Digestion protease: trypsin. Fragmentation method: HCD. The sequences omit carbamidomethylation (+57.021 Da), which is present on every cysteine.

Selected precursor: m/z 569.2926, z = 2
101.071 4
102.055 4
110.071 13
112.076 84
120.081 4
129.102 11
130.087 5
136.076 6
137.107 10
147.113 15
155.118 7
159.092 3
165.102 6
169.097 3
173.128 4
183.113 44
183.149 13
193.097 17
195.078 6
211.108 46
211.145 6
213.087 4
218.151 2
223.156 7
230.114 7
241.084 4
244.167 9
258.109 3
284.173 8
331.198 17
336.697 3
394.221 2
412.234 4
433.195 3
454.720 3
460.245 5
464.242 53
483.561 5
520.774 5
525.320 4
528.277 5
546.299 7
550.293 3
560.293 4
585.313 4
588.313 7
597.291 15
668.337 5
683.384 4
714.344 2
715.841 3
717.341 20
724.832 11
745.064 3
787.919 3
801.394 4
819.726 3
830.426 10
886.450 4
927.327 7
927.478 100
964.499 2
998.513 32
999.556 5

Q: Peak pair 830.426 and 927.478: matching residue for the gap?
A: Subtraction gives 97.052, which matches the residue mass of proline (P) (97.053).

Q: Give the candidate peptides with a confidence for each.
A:
  [Acetyl]-PAPIEQEPSK (prob. 99%)

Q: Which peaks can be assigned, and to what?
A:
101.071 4 imm Q
102.055 4 imm E
110.071 13 none
112.076 84 a1
120.081 4 none
129.102 11 y1-18
130.087 5 y1-17
136.076 6 none
137.107 10 none
147.113 15 y1
155.118 7 none
159.092 3 none
165.102 6 none
169.097 3 int. AP
173.128 4 none
183.113 44 a2
183.149 13 int. PI-28
193.097 17 b2-18
195.078 6 none
211.108 46 b2
211.145 6 int. PI
213.087 4 none
218.151 2 none
223.156 7 none
230.114 7 int. EQ-28
241.084 4 none
244.167 9 none
258.109 3 int. EQ
284.173 8 none
331.198 17 y3
336.697 3 none
394.221 2 none
412.234 4 none
433.195 3 none
454.720 3 none
460.245 5 y4
464.242 53 y8(2+)
483.561 5 none
520.774 5 none
525.320 4 none
528.277 5 none
546.299 7 none
550.293 3 b5
560.293 4 p-18(2+)
585.313 4 none
588.313 7 none
597.291 15 int. PIEQE
668.337 5 none
683.384 4 none
714.344 2 none
715.841 3 none
717.341 20 y6
724.832 11 none
745.064 3 none
787.919 3 none
801.394 4 none
819.726 3 none
830.426 10 y7
886.450 4 none
927.327 7 none
927.478 100 y8
964.499 2 none
998.513 32 y9
999.556 5 none

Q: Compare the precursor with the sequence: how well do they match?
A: Error in ppm: -0.6 (calculated m/z 569.2930).

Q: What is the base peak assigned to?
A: The peak at m/z 927.478 is y8: the last 8 residues (PIEQEPSK), charge 1+.